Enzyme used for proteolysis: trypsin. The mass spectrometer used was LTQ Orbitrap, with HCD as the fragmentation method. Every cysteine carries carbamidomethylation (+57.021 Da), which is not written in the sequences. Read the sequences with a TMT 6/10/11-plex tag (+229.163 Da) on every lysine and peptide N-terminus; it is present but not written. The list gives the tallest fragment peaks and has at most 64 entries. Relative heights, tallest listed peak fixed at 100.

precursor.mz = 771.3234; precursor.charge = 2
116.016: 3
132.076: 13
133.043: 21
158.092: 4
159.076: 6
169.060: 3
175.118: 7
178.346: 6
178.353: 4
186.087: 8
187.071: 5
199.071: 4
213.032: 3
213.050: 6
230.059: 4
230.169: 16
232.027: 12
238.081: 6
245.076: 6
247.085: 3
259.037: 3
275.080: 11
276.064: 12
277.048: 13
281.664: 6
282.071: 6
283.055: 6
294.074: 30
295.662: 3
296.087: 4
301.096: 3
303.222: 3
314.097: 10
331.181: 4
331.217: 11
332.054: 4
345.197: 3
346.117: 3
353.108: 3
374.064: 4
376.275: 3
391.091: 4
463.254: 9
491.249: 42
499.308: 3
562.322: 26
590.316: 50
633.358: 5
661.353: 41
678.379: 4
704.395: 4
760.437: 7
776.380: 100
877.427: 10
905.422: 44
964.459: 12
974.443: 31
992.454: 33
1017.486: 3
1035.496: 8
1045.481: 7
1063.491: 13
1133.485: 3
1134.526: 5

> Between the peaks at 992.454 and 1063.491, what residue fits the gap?
With a residue mass of 71.037, alanine (A) matches the gap of 71.037.

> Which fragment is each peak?
y2 +CD: 294.074
b1 +T: 331.217
b2 +C: 491.249
b3 +V: 590.316
b4 +A: 661.353
b5 +D: 776.380
b6 +E: 905.422
b7 +S: 992.454
b8 +A: 1063.491
b9 +A: 1134.526
y2-H2O: 276.064
y3-NH3: 391.091
b7-H2O: 974.443
b8-H2O: 1045.481
a1: 303.222
a2: 463.254
a3: 562.322
a4: 633.358
a6: 877.427
a7: 964.459
a8: 1035.496
int. AN-CO: 158.092
int. SA: 159.076
int. AN: 186.087
int. AD: 187.071
int. DE: 245.076
int. NC-CO: 247.085
int. NC: 275.080
int. ANC: 346.117
immonium C(cam): 133.043
whole tag: 230.169

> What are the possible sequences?
TCVADESAANCD
Certainty: 99%

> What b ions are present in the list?
b1, b2, b3, b4, b5, b6, b7, b8 and b9.

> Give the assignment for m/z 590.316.
m/z 590.316 = b3; the first 3 residues (TCV), charge 1+.

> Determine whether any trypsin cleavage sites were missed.
Count: 0.

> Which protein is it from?
Albumin (Alb, P07724, Mus musculus), residues 76 to 87.